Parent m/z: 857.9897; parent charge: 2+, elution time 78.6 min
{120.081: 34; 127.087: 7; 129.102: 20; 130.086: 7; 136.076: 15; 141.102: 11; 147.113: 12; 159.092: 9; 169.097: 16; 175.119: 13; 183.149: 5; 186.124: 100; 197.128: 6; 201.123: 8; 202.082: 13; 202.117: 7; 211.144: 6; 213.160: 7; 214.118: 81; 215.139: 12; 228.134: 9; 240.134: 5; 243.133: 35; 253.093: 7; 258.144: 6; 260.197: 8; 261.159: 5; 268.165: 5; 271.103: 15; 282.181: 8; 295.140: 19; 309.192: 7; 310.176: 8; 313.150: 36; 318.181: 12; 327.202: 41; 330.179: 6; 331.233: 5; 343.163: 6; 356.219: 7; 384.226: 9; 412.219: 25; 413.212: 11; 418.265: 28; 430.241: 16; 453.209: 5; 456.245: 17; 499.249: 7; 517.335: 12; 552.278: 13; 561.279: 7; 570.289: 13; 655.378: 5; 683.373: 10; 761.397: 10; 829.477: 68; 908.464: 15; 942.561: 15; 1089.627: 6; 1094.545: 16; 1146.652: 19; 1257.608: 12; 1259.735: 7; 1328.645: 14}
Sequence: NVLELGFLPSQVSALK
Estimated confidence: high, 99%
Calculated monoisotopic mass: 1713.9665 Da
Precursor error: -1.0 ppm
Intensity explained: 70%
Bond coverage: 12 of 15
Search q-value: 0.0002
Source protein: HAMP domain protein (TDE_2115, Q73KV2)
Residues the ladder does not order: N1-V2, P9-Q11
Peak annotations: 120.08 Imm-F, 129.10 y1-18, 130.09 y1-17, 147.11 y1, 183.15 int. LP-28, 186.12 a2, 211.14 int. LP, 213.16 int. VL, 214.12 b2, 215.14 int. LE-28, 228.13 int. QV, 240.13 int. VSA-18, 243.13 int. LE, 258.14 int. VSA, 260.20 y2, 261.16 int. FL, 295.14 int. PSQ-18, 309.19 b3-18, 310.18 b3-17, 313.15 int. PSQ, 318.18 int. LGF, 327.20 b3, 331.23 y3, 356.22 int. LEL, 412.22 int. PSQV, 418.27 y4, 456.25 b4, 499.25 int. PSQVS, 517.34 y5, 570.29 int. PSQVSA, 829.48 y8, 942.56 y9, 1089.63 y10, 1146.65 y11, 1259.74 y12
Apparently also in the isolation window: NSSVAYWFSLMPASR, 2+, precursor 858.41. Ions: 175.12 y1, 202.08 b2, 430.24 y4, 561.28 y5, 761.40 y7, 908.46 y8, 1094.55 y9, 1257.61 y10, 1328.65 y11

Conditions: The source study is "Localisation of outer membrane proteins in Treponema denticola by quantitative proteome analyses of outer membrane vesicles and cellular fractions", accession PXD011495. Source species: Treponema denticola ATCC 35405. Experimental condition: strain: ATCC 35405. The proteins were cleaved with trypsin. Measurements were performed with Q Exactive as the instrument.